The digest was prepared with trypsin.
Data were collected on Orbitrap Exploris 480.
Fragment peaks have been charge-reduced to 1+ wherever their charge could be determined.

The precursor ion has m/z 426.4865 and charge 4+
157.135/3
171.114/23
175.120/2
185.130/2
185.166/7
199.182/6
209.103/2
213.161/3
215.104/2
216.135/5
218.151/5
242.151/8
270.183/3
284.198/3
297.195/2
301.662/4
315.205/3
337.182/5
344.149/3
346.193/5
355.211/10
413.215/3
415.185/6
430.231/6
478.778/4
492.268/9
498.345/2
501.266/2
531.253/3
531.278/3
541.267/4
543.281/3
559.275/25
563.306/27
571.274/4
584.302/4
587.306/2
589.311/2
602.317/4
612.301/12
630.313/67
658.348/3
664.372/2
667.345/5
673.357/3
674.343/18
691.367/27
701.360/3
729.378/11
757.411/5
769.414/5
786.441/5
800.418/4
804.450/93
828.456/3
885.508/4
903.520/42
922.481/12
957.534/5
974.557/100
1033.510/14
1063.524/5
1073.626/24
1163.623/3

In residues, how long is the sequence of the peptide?
Residues: 16.

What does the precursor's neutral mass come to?
M = (m/z − 1.00728) × 4 = 1701.917 Da.

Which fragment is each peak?
- internal AV, 171.114
- internal VL-CO, 185.166
- internal AH, 209.103
- internal VL, 213.161
- internal VD, 215.104
- b2, 216.135
- y2, 218.151
- internal LQ, 242.151
- internal VAV, 270.183
- internal AVL, 284.198
- b3-H2O, 297.195
- b3, 315.205
- internal VDE, 344.149
- y3, 355.211
- internal VDEA, 415.185
- b4, 430.231
- y4, 492.268
- a5, 531.278
- b5-H2O, 541.267
- b5, 559.275
- y5, 563.306
- a6, 602.317
- b6-H2O, 612.301
- b6, 630.313
- y6-NH3, 674.343
- y6, 691.367
- b7, 729.378
- b8, 800.418
- y7, 804.450
- y8, 903.520
- y9-NH3, 957.534
- y9, 974.557
- y10, 1073.626

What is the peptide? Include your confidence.
  SKVDEAVAVLQAHHAK (confidence 99%)

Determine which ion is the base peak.
Ion: y9. m/z: 974.557. Corresponds to the last 9 residues (AVLQAHHAK), charge 1+.